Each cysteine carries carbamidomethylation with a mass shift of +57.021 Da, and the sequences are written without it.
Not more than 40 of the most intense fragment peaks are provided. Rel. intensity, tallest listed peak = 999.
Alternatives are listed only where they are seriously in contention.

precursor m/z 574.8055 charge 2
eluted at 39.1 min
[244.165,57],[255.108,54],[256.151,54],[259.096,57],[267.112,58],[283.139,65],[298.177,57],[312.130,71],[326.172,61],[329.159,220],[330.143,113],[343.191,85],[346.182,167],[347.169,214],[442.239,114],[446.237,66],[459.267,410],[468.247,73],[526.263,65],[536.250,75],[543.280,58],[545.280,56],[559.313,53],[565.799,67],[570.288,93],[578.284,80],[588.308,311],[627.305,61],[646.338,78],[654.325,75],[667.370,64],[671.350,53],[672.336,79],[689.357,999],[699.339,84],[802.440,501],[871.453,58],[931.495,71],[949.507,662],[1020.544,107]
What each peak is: {"329.159": "b3-H2O", "330.143": "b3-NH3", "346.182": "y3", "347.169": "b3", "442.239": "b4-H2O", "459.267": "y4", "565.799": "prec-H2O^2+", "588.308": "y5", "671.350": "y6-H2O", "672.336": "b6-H2O", "689.357": "y6", "802.440": "y7", "931.495": "y8-H2O", "949.507": "y8", "1020.544": "y9"}
Suggested sequence: QAFLTELGNR
Reliability: confident
Competing matches: none found
Chemical formula: C50H81N15O16; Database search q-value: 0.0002; Measured neutral mass: 1147.596 Da

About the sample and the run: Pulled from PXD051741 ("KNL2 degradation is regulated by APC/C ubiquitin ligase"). The sample is from Arabidopsis thaliana. Digestion enzyme: trypsin. Note that the instrument was maXis.